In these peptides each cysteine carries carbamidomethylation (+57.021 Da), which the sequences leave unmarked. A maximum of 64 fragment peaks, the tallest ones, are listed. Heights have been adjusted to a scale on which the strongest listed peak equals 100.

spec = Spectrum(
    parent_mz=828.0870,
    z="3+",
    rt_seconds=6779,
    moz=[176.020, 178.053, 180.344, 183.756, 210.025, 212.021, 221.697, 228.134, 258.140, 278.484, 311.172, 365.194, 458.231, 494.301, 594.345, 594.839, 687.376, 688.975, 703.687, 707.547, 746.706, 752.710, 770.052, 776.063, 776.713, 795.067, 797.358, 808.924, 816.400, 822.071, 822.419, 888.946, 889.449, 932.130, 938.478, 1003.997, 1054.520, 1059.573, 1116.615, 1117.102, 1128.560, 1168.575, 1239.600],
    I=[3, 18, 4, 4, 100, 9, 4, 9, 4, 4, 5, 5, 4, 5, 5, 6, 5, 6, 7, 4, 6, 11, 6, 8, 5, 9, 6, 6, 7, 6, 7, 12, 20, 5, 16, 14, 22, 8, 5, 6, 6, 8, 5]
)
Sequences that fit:
1. VGAFTMVCKDADEAKRVESQLK 90%
Modifications: only the fixed ones
Theoretical neutral mass: 2481.2356 Da
Share of listed intensity explained: 36%
Protein match: Aspartate aminotransferase, mitochondrial (GOT2, P00505)
Residues: 288-309
Precursor neutral mass: 2481.239 Da
Residues the ladder does not order: G2-A3, K9-D10, A11-D12, E13-A14, K15-L21
Assigned peaks:
b3	228.13
b5-18	458.23
y8^2	494.30
y10^2	594.35
y12^2	687.38
y21^3	795.07
y14^2	808.92
precursor-18^3	822.07
precursor-17^3	822.42
y15^2	888.95
y15^2 13C	889.45
y16^2	938.48
y17^2	1004.00
y18^2	1054.52
b21^2	1168.58

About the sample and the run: The study covers Homo sapiens and Mus musculus. Proteolysis was carried out with trypsin. Measurements were performed with Q Exactive as the instrument.